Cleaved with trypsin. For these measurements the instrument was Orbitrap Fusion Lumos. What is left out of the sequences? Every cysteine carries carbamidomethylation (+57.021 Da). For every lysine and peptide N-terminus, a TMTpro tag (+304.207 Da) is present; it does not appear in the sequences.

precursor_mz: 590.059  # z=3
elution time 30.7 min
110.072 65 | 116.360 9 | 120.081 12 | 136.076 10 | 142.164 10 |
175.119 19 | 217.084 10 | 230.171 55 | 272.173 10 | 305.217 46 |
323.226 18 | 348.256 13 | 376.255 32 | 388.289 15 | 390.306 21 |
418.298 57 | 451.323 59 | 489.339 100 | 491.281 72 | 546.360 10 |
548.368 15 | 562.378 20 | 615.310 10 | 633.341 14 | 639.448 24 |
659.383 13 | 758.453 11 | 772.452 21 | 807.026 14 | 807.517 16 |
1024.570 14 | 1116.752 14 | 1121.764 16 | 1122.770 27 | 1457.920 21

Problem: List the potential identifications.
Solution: {"ADPALIKK": "98%"}

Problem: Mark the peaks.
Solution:
305.22  cleaved tag
348.26  a1
376.26  b1
451.32  y1
491.28  b2
639.45  y6(2+)
772.45  b5

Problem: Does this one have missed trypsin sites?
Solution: Cleavage was missed after K7, for a total of 1.

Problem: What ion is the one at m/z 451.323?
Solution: Ion: y1. m/z: 451.323. Corresponds to the last residue (K), charge 1+.

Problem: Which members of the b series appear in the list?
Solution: b1, b2 and b5.